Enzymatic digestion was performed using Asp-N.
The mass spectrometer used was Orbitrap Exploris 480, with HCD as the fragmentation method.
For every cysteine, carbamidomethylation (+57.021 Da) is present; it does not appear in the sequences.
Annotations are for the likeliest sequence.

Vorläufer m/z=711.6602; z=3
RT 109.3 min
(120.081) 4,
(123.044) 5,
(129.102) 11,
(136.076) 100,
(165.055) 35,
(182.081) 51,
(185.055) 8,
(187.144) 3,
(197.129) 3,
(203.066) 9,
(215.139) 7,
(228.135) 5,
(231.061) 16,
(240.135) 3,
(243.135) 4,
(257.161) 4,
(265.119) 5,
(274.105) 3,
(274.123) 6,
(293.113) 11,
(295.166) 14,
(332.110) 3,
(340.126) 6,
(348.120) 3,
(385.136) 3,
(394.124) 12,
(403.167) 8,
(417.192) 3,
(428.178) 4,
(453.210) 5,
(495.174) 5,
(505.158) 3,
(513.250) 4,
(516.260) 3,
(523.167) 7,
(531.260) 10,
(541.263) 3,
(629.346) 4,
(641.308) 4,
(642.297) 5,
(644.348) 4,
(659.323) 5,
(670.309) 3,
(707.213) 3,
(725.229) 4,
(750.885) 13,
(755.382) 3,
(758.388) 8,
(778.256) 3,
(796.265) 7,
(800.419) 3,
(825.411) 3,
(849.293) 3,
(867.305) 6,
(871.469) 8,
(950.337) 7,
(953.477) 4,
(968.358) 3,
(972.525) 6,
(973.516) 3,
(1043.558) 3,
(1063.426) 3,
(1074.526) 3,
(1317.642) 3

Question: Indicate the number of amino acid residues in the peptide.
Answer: Peptide length = 18 residues.

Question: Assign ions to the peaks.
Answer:
136.076,imm(Y)
182.081,y1+
187.144,internal-TI-CO
197.129,internal-TI-H2O
203.066,a2+
215.139,internal-TI
228.135,internal-VQ
231.061,b2+
243.135,internal-LE
257.161,internal-QK
265.119,internal-YE-CO
274.105,internal-SDA
274.123,internal-CL
293.113,internal-YE
295.166,y2+
332.110,internal-ESD
394.124,b3+
403.167,internal-CLE
417.192,internal-QKC
495.174,a4+
505.158,b4-H2O+
516.260,internal-VQKC
523.167,b4+
531.260,internal-KCLE
707.213,b6-H2O+
725.229,b6+
778.256,b7-H2O+
796.265,b7+
825.411,y6+
849.293,b8-H2O+
867.305,b8+
950.337,b9-H2O+
953.477,y7+
968.358,b9+
1063.426,b10-H2O+

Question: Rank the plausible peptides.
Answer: DDYESDAATIVQKCLEIY 99%

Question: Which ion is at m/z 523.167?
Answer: m/z 523.167 represents b4+, namely the first 4 residues (DDYE), charge 1+.

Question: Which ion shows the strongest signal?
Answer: That's imm(Y) at m/z 136.076, in other words the immonium ion of tyrosine.